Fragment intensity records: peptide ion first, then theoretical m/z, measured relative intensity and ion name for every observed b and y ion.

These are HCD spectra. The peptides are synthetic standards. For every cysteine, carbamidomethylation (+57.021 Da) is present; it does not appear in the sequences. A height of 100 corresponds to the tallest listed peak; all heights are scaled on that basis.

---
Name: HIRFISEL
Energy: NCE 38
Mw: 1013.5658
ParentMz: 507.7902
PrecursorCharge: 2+
ms2:
  - [132.1019, 100.0, "y1"]
  - [251.1503, 39.0, "b2"]
  - [277.6635, 34.0, "b4++"]
  - [334.2056, 34.0, "b5++"]
  - [377.7216, 40.0, "b6++"]
  - [407.2514, 32.0, "b3"]
  - [442.2429, 23.0, "b7++"]
  - [554.3198, 36.0, "b4"]
  - [667.4039, 21.0, "b5"]
  - [754.4359, 27.0, "b6"]
  - [764.4301, 60.0, "y6"]
  - [877.5142, 59.0, "y7"]
  - [883.4785, 30.0, "b7"]

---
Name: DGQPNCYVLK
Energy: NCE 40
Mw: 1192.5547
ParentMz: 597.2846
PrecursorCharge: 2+
ms2:
  - [147.1128, 47.0, "y1"]
  - [173.0557, 100.0, "b2"]
  - [260.1969, 41.0, "y2"]
  - [301.1143, 15.0, "b3"]
  - [359.2653, 17.0, "y3"]
  - [447.2311, 8.0, "y7++"]
  - [522.3286, 17.0, "y4"]
  - [682.3593, 24.0, "y5"]
  - [796.4022, 25.0, "y6"]
  - [893.4550, 68.0, "y7"]

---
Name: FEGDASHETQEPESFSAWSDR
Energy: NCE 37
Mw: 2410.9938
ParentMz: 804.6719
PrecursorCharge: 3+
ms2:
  - [175.1190, 71.0, "y1"]
  - [277.1183, 43.0, "b2"]
  - [290.1459, 6.0, "y2"]
  - [334.1397, 4.0, "b3"]
  - [377.1779, 28.0, "y3"]
  - [437.1723, 3.0, "b8++"]
  - [449.1667, 6.0, "b4"]
  - [563.2573, 43.0, "y4"]
  - [591.2647, 9.0, "y10++"]
  - [607.2358, 4.0, "b6"]
  - [634.2944, 40.0, "y5"]
  - [721.3264, 93.0, "y6"]
  - [744.2947, 14.0, "b7"]
  - [846.3446, 3.0, "b15++"]
  - [868.3948, 39.0, "y7"]
  - [873.3373, 18.0, "b8"]
  - [955.4268, 100.0, "y8"]
  - [974.3850, 13.0, "b9"]
  - [1084.4694, 38.0, "y9"]
  - [1102.4436, 17.0, "b10"]
  - [1181.5222, 83.0, "y10"]
  - [1231.4862, 23.0, "b11"]
  - [1310.5648, 8.0, "y11"]
  - [1539.6710, 9.0, "y13"]
  - [1668.7136, 3.0, "y14"]

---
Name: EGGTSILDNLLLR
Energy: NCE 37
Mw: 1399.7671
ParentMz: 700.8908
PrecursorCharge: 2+
ms2:
  - [175.1190, 17.0, "y1"]
  - [187.0713, 3.0, "b2"]
  - [244.0928, 2.0, "b3"]
  - [288.2030, 9.0, "y2"]
  - [345.1405, 1.0, "b4"]
  - [401.2871, 5.0, "y3"]
  - [432.1725, 2.0, "b5"]
  - [514.3712, 5.0, "y4"]
  - [628.4141, 40.0, "y5"]
  - [743.4410, 35.0, "y6"]
  - [856.5251, 100.0, "y7"]
  - [969.6091, 26.0, "y8"]
  - [1056.6411, 24.0, "y9"]
  - [1157.6888, 3.0, "y10"]
  - [1214.7103, 2.0, "y11"]

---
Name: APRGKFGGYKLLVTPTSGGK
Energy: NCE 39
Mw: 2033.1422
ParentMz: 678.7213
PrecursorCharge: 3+
ms2:
  - [147.1128, 17.0, "y1"]
  - [169.0972, 4.0, "b2"]
  - [204.1343, 13.0, "y2"]
  - [261.1557, 23.0, "y3"]
  - [325.1983, 10.0, "b3"]
  - [348.1878, 42.0, "y4"]
  - [382.2197, 3.0, "b4"]
  - [386.2166, 2.0, "b8++"]
  - [449.2354, 15.0, "y5"]
  - [467.7483, 8.0, "b9++"]
  - [510.3147, 7.0, "b5"]
  - [531.7958, 33.0, "b10++"]
  - [546.2882, 100.0, "y6"]
  - [588.3378, 24.0, "b11++"]
  - [644.8799, 10.0, "b12++"]
  - [647.3359, 37.0, "y7"]
  - [694.4141, 3.0, "b13++"]
  - [714.4045, 6.0, "b7"]
  - [744.9379, 2.0, "b14++"]
  - [746.4043, 19.0, "y8"]
  - [771.4260, 14.0, "b8"]
  - [859.4883, 18.0, "y9"]
  - [934.4894, 19.0, "b9"]
  - [972.5724, 9.0, "y10"]
  - [1062.5844, 10.0, "b10"]
  - [1175.6683, 1.0, "b11"]

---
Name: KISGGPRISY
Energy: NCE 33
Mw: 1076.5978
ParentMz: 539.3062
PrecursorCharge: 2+
ms2:
  - [182.0812, 3.0, "y1"]
  - [242.1863, 6.0, "b2"]
  - [269.1132, 2.0, "y2"]
  - [348.7112, 1.0, "b7++"]
  - [448.7693, 3.0, "b9++"]
  - [635.3511, 3.0, "y5"]
  - [692.3726, 3.0, "y6"]
  - [749.3940, 11.0, "y7"]
  - [836.4261, 100.0, "y8"]
  - [949.5101, 32.0, "y9"]

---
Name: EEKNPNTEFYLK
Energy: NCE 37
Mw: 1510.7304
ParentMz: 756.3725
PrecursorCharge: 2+
ms2:
  - [147.1128, 52.0, "y1"]
  - [259.0925, 8.0, "b2"]
  - [260.1969, 46.0, "y2"]
  - [387.1874, 5.0, "b3"]
  - [423.2602, 30.0, "y3"]
  - [501.2303, 31.0, "b4"]
  - [506.2609, 5.0, "y8++"]
  - [570.3286, 44.0, "y4"]
  - [627.3299, 2.0, "y10++"]
  - [699.3712, 13.0, "y5"]
  - [712.3260, 2.0, "b6"]
  - [800.4189, 19.0, "y6"]
  - [914.4618, 13.0, "y7"]
  - [942.4163, 6.0, "b8"]
  - [1011.5146, 100.0, "y8"]
  - [1089.4847, 2.0, "b9"]
  - [1125.5575, 19.0, "y9"]
  - [1252.5481, 1.0, "b10"]

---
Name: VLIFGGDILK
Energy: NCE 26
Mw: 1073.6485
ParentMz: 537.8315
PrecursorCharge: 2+
ms2:
  - [147.1128, 4.0, "y1"]
  - [213.1598, 84.0, "b2"]
  - [260.1969, 5.0, "y2"]
  - [326.2438, 21.0, "b3"]
  - [373.2809, 3.0, "y3"]
  - [375.2133, 2.0, "y7++"]
  - [431.7553, 19.0, "y8++"]
  - [473.3122, 3.0, "b4"]
  - [488.3079, 3.0, "y4"]
  - [545.3293, 6.0, "y5"]
  - [602.3508, 49.0, "y6"]
  - [749.4192, 100.0, "y7"]
  - [862.5033, 91.0, "y8"]
  - [975.5873, 8.0, "y9"]

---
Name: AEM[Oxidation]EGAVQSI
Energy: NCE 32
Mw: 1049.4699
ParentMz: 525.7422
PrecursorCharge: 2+
ms2:
  - [132.1019, 66.0, "y1"]
  - [201.0870, 17.0, "b2"]
  - [219.1339, 100.0, "y2"]
  - [347.1925, 5.0, "y3"]
  - [348.1224, 19.0, "b3"]
  - [534.1865, 13.0, "b5"]
  - [605.2236, 72.0, "b6"]
  - [704.2920, 34.0, "b7"]
  - [832.3505, 8.0, "b8"]

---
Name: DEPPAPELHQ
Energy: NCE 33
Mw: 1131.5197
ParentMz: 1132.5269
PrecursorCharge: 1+
ms2:
  - [147.0764, 5.0, "y1"]
  - [245.0768, 5.0, "b2"]
  - [284.1353, 48.0, "y2"]
  - [342.1296, 7.0, "b3"]
  - [397.2194, 17.0, "y3"]
  - [439.1823, 6.0, "b4"]
  - [510.2195, 4.0, "b5"]
  - [526.2620, 2.0, "y4"]
  - [607.2722, 2.0, "b6"]
  - [623.3148, 76.0, "y5"]
  - [694.3519, 8.0, "y6"]
  - [736.3148, 3.0, "b7"]
  - [791.4046, 16.0, "y7"]
  - [849.3989, 6.0, "b8"]
  - [888.4574, 100.0, "y8"]
  - [986.4578, 10.0, "b9"]
  - [1017.5000, 4.0, "y9"]

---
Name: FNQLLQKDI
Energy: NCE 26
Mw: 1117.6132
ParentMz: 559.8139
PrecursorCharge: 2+
ms2:
  - [132.1019, 34.1, "y1"]
  - [247.1288, 45.5, "y2"]
  - [262.1186, 77.3, "b2"]
  - [375.2238, 68.2, "y3"]
  - [390.1772, 54.5, "b3"]
  - [494.2665, 90.9, "b8++"]
  - [503.2824, 77.3, "y4"]
  - [616.3665, 100.0, "y5"]
  - [729.4505, 56.8, "y6"]
  - [857.5091, 45.5, "y7"]
  - [971.5520, 22.7, "y8"]
  - [987.5258, 43.2, "b8"]

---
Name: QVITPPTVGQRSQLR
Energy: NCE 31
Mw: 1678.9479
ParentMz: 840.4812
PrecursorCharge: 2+
ms2:
  - [175.1190, 50.0, "y1"]
  - [228.1343, 50.0, "b2"]
  - [341.2183, 16.7, "b3"]
  - [619.8518, 100.0, "y11++"]
  - [670.3757, 16.7, "y12++"]
  - [726.9177, 16.7, "y13++"]
  - [1238.6964, 33.3, "y11"]